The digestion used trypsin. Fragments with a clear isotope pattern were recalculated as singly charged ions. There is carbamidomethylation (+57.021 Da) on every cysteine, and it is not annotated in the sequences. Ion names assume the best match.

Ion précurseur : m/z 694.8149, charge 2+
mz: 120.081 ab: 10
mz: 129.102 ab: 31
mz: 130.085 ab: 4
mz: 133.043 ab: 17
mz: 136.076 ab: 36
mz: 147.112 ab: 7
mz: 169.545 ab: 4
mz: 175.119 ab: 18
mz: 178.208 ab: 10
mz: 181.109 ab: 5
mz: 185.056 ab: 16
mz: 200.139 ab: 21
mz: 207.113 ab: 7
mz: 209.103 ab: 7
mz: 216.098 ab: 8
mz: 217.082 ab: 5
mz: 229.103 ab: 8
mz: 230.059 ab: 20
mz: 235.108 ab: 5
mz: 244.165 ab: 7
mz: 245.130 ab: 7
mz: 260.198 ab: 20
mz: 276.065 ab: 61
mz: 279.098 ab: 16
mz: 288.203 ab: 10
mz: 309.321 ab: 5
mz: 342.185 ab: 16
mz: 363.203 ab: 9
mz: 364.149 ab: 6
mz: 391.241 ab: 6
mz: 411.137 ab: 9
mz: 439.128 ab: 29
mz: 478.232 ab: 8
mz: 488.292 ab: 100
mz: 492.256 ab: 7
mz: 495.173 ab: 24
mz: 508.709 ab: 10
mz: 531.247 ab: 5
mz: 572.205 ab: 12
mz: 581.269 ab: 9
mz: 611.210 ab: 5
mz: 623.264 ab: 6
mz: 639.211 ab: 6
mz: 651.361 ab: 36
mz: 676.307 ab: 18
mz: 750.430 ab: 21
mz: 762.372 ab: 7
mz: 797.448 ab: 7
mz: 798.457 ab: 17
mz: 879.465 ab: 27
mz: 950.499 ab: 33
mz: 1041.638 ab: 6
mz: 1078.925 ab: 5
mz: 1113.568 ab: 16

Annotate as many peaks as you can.
y1 (147.112) | y2 (260.198) | y3 (391.241) | y4 (488.292) | y5 (651.361) | y6 (750.430) | y7 (879.465) | y8 (950.499) | y9 (1113.568) | b2 (276.065) | b3 (439.128) | b5 (639.211) | y1-H2O (129.102) | y1-NH3 (130.085) | a1 (133.043) | a3 (411.137) | internal YA-CO (207.113) | internal PM (229.103) | internal YA (235.108) | internal DY (279.098) | internal PML (342.185) | internal YAE (364.149) | immonium Y (136.076)

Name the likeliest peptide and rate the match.
CDYAEVYPMLK
Posterior probability: 0.99
Could also be: none close